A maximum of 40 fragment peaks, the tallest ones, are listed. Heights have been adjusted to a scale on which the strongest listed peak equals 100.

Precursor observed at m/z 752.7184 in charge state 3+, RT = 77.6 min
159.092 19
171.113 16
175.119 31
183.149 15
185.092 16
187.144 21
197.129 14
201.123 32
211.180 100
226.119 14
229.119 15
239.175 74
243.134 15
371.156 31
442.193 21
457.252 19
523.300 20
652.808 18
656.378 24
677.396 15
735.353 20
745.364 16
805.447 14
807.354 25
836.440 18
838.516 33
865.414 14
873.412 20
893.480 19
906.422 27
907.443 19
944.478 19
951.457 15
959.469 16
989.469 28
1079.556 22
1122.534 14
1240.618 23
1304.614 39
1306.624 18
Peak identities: -
Likeliest peptide: no reliable match

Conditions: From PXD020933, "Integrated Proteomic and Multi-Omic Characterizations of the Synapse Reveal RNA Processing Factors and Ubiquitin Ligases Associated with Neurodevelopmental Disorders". Species in the dataset: Homo sapiens and Mus musculus. Experimental condition: strain: hiPSC-derived induced neurons; material: induced neurons; time: 3 weeks; extract: postsynaptic density fraction. Protease used: trypsin. The spectra come from Q Exactive, and fragmentation was by HCD.